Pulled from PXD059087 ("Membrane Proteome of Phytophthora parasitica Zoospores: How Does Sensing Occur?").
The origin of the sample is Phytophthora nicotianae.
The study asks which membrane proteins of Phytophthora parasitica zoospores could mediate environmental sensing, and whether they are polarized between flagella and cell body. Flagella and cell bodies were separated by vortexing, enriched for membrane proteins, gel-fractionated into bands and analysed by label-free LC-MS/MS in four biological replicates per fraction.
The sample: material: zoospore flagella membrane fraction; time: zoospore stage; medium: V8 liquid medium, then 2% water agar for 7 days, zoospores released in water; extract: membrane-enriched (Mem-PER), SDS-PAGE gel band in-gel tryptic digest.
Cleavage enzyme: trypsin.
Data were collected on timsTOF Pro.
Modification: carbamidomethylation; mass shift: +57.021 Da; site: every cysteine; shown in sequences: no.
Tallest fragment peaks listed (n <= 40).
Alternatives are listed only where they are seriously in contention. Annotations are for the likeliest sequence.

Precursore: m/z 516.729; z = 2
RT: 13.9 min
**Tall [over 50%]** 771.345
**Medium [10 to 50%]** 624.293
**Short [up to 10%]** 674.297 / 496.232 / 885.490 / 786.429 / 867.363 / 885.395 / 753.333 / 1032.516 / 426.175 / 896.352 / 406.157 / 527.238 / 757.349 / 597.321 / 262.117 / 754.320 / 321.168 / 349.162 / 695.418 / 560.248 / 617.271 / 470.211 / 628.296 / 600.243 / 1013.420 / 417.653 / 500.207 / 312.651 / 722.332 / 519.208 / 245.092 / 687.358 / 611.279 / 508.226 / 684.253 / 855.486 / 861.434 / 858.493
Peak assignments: y4 = 560.25; y5 +G = 617.27; y6 +G = 674.30; y7 +P = 771.35; b2 +FN = 262.12; b7 = 757.35; b8 +Q = 885.40; y3-NH3 = 406.16; y5-NH3 = 600.24; y7-H2O = 753.33; y7-NH3 = 754.32; y8-H2O = 867.36; b2-NH3 = 245.09; p-NH3²⁺ = 508.23; internal PGGH = 349.16; internal PGGHF = 496.23; internal PGGHFQ = 624.29
Possible identities:
1) FNPGGHFQE | 0.99
Elemental formula: C47H61N13O14 | Explained intensity: 76% | Bond coverage: 6 of 8 | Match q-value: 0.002 | Neutral mass: 1031.443 Da | Order not fixed by the main ion series: F1-N2, H6-F7